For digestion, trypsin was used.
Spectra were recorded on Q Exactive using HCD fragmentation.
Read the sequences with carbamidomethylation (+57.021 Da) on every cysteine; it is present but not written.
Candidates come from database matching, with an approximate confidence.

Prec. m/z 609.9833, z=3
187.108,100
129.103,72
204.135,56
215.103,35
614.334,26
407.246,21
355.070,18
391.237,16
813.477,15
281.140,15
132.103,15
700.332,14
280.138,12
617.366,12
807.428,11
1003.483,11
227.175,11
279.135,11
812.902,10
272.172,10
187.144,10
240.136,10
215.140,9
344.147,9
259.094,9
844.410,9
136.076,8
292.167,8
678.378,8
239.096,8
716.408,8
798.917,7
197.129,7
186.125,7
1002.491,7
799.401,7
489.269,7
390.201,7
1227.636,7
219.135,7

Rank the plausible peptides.
1) DVEEKPESTPVKVADGK (confident)

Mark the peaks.
129.103 [y1-H2O]; 186.125 [y2-H2O]; 187.108 [a2]; 197.129 [int(PV)]; 204.135 [y2]; 215.103 [b2]; 259.094 [int(EE)]; 344.147 [b3]; 390.201 [y4]; 407.246 [y8++]; 489.269 [y5]; 614.334 [y12++]; 617.366 [y6]; 678.378 [y13++]; 798.917 [y15-NH3++]; 807.428 [y15++]; 812.902 [b15++]; 813.477 [y8]; 1227.636 [y12]

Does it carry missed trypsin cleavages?
missed=1; after K12.